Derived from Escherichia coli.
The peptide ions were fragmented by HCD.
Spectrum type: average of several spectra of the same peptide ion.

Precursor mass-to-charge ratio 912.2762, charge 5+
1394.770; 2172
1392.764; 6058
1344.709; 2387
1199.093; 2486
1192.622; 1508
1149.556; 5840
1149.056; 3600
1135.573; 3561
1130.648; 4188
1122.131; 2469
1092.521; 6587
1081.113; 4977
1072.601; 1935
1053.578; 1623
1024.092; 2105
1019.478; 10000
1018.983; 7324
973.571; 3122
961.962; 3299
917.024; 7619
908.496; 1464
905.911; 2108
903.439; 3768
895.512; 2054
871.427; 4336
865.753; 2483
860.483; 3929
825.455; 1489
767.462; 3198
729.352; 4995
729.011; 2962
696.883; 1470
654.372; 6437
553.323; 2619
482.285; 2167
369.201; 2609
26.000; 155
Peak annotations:
  369.201 y(3)
  482.285 y(4)
  553.323 y(5)
  654.372 y(6)
  767.462 y(7)
  895.512 y(8)
  1053.578 y(10)
  1392.764 y(13)
  696.883 y(13)^2
  860.483 y(16)^2
  917.024 y(17)^2
  973.571 y(18)^2
  1024.092 y(19)^2
  1081.113 y(20)^2
  1130.648 y(21)^2
  905.911 b(19)^2
  1019.478 b(21)^2
  729.011 b(22)^3
  1149.556 b(23)^2
  1199.093 b(24)^2
  871.427 b(26)^3
  1072.601 y(20)-NH3^2
  1122.131 y(21)-NH3^2
  729.352 b(22)^3 M+1
Candidate: MDGN(deam)KQEAALGAGAAHSEALNFIVNTILAQKPELSAQLTAIGHR (45%); else MDGNKQEAALGAGAAHSEALN(deam)FIVNTILAQKPELSAQLTAIGHR (40%); else something unlisted (15%)
Protein match: Acetate kinase (ackA, P0A6A3); Location: 48-91